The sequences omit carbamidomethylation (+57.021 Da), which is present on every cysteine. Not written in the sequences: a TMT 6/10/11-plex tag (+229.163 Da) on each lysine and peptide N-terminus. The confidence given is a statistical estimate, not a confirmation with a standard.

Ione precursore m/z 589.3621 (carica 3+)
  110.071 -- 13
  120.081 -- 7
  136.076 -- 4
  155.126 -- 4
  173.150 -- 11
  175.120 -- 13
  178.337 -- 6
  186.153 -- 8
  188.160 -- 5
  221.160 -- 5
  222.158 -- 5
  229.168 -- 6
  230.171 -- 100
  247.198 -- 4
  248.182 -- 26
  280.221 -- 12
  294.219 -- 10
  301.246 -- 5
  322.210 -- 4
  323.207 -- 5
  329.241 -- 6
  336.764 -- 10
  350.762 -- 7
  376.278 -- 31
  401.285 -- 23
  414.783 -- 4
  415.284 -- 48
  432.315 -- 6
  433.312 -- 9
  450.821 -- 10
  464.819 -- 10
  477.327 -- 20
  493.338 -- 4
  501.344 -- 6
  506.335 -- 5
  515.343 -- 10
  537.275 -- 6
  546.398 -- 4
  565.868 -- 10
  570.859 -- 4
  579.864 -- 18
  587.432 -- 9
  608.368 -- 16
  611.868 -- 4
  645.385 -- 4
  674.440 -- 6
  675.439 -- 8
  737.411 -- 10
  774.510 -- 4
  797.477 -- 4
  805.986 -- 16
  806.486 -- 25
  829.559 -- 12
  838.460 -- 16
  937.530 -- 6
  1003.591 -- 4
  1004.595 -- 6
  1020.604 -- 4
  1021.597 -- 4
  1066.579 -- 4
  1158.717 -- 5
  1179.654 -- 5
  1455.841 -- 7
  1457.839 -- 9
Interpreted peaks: y1 +K = 376.278, y2 +T = 477.327, y3 +M = 608.368, y4 +E = 737.411, y5 +T = 838.460, y6 +V = 937.530, y7 +E = 1066.579, y8 +L = 1179.654, b1 +K = 587.432, b1^2 = 294.219, b2^2 +L = 350.762, b3 +E = 829.559, b3^2 = 415.284, b4^2 +V = 464.819, b5^2 +T = 515.343, b6 +E = 1158.717, b6^2 = 579.864, b7^2 +M = 645.385, b5-H2O^2 = 506.335, b6-H2O^2 = 570.859, cleaved tag = 230.171
Candidates:
* KLEVTEMTK | very strong, 99%
Mods: only the fixed ones
Backbone bonds with an ion: 8 of 8
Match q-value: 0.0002
Protein match: Titin (TTN, Q8WZ42)
Organism: Homo sapiens
Precursor neutral mass: 1765.064 Da
Residues whose order the peaks leave open: none

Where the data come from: The sample comes from Homo sapiens. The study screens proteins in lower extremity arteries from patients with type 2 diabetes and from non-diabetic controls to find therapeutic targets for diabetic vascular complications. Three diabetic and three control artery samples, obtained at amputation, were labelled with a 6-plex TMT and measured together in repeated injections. Sample conditions: material: lower extremity artery. The peptides come from proteins digested with trypsin. Measured on TripleTOF 5600 (HCD).